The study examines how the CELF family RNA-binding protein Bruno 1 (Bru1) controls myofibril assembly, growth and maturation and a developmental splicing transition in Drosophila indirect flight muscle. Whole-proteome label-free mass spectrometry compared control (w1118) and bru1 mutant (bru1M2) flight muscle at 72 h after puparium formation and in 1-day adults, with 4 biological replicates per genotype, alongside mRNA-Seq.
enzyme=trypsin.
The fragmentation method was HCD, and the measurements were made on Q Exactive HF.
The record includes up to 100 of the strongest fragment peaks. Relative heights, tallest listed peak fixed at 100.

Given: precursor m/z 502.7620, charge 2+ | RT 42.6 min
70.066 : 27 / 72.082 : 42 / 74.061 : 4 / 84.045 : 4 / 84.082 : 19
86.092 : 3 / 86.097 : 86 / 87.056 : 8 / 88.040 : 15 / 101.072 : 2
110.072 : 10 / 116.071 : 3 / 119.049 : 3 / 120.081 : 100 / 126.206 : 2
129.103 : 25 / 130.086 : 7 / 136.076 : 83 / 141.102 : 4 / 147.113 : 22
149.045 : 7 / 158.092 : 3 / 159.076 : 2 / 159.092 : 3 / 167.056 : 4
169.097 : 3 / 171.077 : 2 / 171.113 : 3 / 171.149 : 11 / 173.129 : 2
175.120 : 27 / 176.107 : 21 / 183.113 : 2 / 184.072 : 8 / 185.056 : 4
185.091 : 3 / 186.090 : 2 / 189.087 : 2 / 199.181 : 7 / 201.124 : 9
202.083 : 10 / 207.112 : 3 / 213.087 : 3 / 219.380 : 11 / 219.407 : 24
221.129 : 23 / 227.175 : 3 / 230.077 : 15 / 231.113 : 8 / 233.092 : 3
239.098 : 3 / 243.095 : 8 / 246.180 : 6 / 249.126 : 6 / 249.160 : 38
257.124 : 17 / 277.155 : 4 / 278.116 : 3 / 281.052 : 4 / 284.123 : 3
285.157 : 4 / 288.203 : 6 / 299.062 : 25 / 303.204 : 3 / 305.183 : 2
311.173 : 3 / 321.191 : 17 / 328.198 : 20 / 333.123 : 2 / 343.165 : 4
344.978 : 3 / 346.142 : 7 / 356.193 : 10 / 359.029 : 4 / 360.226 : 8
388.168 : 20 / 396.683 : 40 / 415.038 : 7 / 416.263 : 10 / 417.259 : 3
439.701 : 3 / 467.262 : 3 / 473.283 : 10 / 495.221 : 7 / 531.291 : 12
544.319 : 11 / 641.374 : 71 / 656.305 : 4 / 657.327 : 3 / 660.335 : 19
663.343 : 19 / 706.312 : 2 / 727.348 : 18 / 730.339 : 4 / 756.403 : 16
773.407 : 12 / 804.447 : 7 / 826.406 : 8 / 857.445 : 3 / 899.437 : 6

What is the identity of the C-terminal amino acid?
R, that is, arginine.

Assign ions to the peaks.
immonium P = 70.07 | immonium T = 74.06 | immonium L/I = 86.10 | immonium N = 87.06 | immonium D = 88.04 | immonium F = 120.08 | y1-NH3 = 158.09 | y1 = 175.12 | a2 = 221.13 | b2-H2O = 231.11 | b2 = 249.13 | int. DPA = 284.12 | y6^2 = 321.19 | b3-H2O = 346.14 | int. PALNA = 467.26 | y4 = 473.28 | y5 = 544.32 | y6 = 641.37 | y7 = 756.40 | y8 = 857.45

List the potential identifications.
FTDPALNAR, very strong

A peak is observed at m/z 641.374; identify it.
The peak at m/z 641.374 is y6: the last 6 residues (PALNAR), charge 1+.

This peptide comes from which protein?
Uncharacterized protein, isoform T (CG3950, M9PDW8), residues 5063 to 5071; it is shared, with other genes numbering 2.